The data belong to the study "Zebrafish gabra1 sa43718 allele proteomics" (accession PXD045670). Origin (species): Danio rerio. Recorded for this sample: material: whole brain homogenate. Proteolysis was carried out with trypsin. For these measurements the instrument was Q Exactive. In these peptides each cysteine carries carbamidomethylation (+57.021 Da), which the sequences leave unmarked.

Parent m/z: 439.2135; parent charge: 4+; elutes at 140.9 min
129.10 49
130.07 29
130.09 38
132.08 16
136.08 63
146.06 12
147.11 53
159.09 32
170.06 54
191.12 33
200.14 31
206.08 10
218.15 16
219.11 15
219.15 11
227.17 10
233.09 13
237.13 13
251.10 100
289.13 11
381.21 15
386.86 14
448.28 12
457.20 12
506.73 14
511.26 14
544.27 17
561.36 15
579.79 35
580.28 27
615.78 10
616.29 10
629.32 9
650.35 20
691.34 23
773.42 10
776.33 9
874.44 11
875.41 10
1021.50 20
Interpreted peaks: y1 +K = 147.11 | y8 = 874.44 | y9 +F = 1021.50 | y9 2+ = 511.26 | y10 2+ +H = 579.79 | y10 3+ = 386.86 | y11 2+ +V = 629.32 | y1-H2O = 129.10 | y1-NH3 = 130.09 | a2 = 251.10 | Imm-Y = 136.08
Sequences that fit: {"DYAFVHFNDRDGAVK": 0.90}
Modifications: none | Molecular formula: C79H112N22O24 | Theoretical neutral mass: 1752.8220 Da | Precursor mass error: +1.7 ppm | Protein match: Heterogeneous nuclear ribonucleoprotein Q (syncrip, Q6NUZ3) | Location: 372-386 | Precursor neutral mass: 1752.825 Da | Stretches of unproven order: D1-F4, N8-V14